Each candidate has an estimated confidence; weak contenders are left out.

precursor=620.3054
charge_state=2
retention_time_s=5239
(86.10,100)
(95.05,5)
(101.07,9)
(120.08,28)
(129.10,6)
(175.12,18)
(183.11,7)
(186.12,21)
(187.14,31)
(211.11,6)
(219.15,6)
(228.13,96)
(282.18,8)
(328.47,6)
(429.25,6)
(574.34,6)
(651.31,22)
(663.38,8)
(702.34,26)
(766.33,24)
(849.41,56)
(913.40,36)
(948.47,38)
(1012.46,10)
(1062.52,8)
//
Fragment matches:
175.12: y1
651.31: y5
766.33: y6
913.40: y7
1012.46: y8
228.13: b2
702.34: y6-CH4SO
849.41: y7-CH4SO
948.47: y8-CH4SO
1062.52: y9-CH4SO
211.11: b2-NH3
86.10: Imm-L/I
120.08: Imm-F
First choice: INVFDESLM(ox)R (firm, 99%)
Modifications: oxidation on M9
Monoisotopic mass: 1238.5965 Da
Matched intensity: 79%
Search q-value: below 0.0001
From protein: Peptide deformylase (CHLRE_01g039750v5, A8HMG1)
Protein positions: 73-82

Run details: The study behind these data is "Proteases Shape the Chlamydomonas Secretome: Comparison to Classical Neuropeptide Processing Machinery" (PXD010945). Organism of origin: Chlamydomonas reinhardtii. Recorded for this sample: material: soluble secretome of mating gametes; extract: SDS-PAGE gel slice, tryptic digest. The digestion used trypsin. Data were collected on Orbitrap Fusion.